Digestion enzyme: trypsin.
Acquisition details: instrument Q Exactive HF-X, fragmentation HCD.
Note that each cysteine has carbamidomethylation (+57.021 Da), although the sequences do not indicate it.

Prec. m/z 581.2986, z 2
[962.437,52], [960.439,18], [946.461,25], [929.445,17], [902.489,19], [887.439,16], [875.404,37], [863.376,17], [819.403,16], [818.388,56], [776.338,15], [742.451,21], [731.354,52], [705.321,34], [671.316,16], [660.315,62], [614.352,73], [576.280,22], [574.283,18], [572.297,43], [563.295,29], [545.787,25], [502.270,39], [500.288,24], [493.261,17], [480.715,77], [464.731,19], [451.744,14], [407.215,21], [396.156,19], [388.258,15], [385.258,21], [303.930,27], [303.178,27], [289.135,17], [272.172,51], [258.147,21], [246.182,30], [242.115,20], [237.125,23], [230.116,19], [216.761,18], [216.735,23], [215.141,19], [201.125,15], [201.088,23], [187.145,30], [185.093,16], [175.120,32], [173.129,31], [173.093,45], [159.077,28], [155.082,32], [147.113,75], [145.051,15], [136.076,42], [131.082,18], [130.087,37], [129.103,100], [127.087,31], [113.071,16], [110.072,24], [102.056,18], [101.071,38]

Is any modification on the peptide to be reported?
Modifications to report: none.

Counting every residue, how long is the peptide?
The peptide is 10 residues long.

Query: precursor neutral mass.
1160.583 Da, which is the difference m/z − 1.00728 multiplied by 2.

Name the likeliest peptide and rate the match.
ASTCKPELQK
P(correct): 99%

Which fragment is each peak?
101.071 -> Imm-Q, 102.056 -> Imm-E, 129.103 -> y1-H2O, 130.087 -> y1-NH3, 131.082 -> a2, 147.113 -> y1, 159.077 -> b2, 242.115 -> b3-H2O, 258.147 -> y2-NH3, 388.258 -> y3, 451.744 -> y7++, 493.261 -> y8-H2O++, 502.270 -> y8++, 545.787 -> y9++, 572.297 -> parent-H2O++, 614.352 -> y5, 742.451 -> y6, 887.439 -> b8, 902.489 -> y7

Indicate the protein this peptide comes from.
Protein Niban 1 (Niban1, Q3UW53), residues 512 to 521.

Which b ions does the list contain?
b2 and b8.